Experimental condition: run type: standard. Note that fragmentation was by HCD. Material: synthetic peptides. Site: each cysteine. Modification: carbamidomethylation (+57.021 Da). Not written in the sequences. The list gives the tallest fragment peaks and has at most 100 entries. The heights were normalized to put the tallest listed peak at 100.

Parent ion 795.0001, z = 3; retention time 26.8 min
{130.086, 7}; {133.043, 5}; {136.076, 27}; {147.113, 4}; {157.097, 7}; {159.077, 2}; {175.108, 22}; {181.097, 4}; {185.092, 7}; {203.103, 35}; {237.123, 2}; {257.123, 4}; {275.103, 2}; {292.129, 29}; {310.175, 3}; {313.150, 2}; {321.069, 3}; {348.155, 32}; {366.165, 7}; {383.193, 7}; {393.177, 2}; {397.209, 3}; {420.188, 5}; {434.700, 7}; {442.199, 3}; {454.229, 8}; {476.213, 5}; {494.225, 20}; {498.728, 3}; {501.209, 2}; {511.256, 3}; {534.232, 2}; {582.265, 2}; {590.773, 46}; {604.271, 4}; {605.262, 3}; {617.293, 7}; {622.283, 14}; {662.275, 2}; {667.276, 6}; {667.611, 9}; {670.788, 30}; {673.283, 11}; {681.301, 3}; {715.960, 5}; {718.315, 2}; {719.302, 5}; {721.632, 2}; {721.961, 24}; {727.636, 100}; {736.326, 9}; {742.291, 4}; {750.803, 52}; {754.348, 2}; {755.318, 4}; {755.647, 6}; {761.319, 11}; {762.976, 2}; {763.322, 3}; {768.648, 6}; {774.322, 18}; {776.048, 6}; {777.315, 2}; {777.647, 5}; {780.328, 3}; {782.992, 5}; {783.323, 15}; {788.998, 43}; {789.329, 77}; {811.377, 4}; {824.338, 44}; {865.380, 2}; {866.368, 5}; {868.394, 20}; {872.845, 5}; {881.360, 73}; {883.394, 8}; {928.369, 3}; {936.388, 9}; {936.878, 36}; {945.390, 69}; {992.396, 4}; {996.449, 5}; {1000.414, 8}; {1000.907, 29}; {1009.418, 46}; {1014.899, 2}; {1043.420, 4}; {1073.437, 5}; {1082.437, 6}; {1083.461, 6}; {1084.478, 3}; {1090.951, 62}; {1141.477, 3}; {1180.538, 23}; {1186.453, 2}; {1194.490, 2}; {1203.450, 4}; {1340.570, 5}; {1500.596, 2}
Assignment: TTYQQNFCCPSQGGHYGSYK 99%
Calculated mass: 2381.9794 Da | Bonds covered: 18 of 19 | Residues the ladder does not order: P10-S11
Peak identities:
147.113 → y1 +K
310.175 → y2 +Y
397.209 → y3 +S
454.229 → y4 +G
617.293 → y5 +Y
754.348 → y6 +H
811.377 → y7 +G
868.394 → y8 +G
434.700 → y8^2
996.449 → y9 +Q
498.728 → y9^2
1180.538 → y11 +PS
590.773 → y11^2
1340.570 → y12 +C
670.788 → y12^2
1500.596 → y13 +C
750.803 → y13^2
824.338 → y14^2 +F
881.360 → y15^2 +N
945.390 → y16^2 +Q
1009.418 → y17^2 +Q
673.283 → y17^3
1090.951 → y18^2 +Y
727.636 → y18^3
1141.477 → y19^2 +T
761.319 → y19^3
203.103 → b2 +TT
366.165 → b3 +Y
494.225 → b4 +Q
622.283 → b5 +Q
736.326 → b6 +N
883.394 → b7 +F
1043.420 → b8 +C
1203.450 → b9 +C
130.086 → y1-17
582.265 → y11-17^2
662.275 → y12-17^2
742.291 → y13-17^2
872.845 → y15-17^2
936.388 → y16-18^2
936.878 → y16-17^2
1000.414 → y17-18^2
1000.907 → y17-17^2
1082.437 → y18-17^2
185.092 → b2-18
348.155 → b3-18
476.213 → b4-18
604.271 → b5-18
605.262 → b5-17
718.315 → b6-18
719.302 → b6-17
865.380 → b7-18
866.368 → b7-17
175.108 → a2
788.998 → p-18^3
789.329 → p-17^3
257.123 → QQ internal
292.129 → YQ internal
313.150 → PSQ internal
321.069 → CC internal
393.177 → TYQ internal
420.188 → YQQ internal
534.232 → YQQN internal
133.043 → immonium C(cam)
136.076 → immonium Y